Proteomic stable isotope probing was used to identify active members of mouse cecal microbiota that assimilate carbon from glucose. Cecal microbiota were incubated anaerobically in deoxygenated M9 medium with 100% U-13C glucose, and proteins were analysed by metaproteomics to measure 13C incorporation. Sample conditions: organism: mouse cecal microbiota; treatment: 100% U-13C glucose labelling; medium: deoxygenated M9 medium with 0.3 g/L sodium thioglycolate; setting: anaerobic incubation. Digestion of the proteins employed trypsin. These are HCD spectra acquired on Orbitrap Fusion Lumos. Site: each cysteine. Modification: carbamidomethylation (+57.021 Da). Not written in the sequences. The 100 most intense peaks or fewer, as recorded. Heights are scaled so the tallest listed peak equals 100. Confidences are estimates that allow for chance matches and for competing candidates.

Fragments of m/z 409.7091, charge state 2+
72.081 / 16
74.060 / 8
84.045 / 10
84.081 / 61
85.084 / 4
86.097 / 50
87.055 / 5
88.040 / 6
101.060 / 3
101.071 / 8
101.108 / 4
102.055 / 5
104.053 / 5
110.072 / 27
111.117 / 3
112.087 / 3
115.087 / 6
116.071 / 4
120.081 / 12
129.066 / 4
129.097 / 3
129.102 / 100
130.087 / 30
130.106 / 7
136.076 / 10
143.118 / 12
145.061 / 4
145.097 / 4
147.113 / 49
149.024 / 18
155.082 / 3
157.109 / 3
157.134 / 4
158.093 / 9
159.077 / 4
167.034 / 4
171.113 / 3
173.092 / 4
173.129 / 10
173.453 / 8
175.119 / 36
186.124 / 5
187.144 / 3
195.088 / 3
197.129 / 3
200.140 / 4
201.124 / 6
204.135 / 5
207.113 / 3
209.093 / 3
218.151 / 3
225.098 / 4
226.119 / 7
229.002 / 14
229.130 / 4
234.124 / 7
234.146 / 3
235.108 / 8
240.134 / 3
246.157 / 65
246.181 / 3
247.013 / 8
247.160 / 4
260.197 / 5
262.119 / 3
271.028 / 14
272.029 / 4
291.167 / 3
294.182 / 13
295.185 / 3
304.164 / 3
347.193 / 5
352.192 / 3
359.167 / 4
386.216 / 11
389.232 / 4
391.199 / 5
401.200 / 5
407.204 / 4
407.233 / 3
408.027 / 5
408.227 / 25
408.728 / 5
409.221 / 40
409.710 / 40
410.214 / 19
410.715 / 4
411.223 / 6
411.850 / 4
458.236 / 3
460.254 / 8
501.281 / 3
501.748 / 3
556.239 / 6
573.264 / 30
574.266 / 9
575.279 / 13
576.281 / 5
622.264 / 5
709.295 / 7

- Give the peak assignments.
  y1 175.119; y2 246.157; y4 460.254; y5 575.279; b3 359.167; b4 458.236; b5 573.264; y1-H2O 157.109; y1-NH3 158.093; y2-NH3 229.130; b5-NH3 556.239; prec-NH3 2+ 401.200; prec 2+ 409.710; imm. V 72.081; imm. D 88.040; imm. R-NH3 112.087; y2 isotope 247.160; prec 2+ isotope 410.214; prec 2+ 2nd isotope 410.715; b5 isotope 574.266; y5 isotope 576.281

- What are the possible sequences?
  RSDVDAR [fairly high]

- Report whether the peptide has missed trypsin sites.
  Uncut after R1; total 1.

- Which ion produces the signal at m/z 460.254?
  m/z 460.254 is labelled y4, which refers to the last 4 residues (VDAR), charge 1+.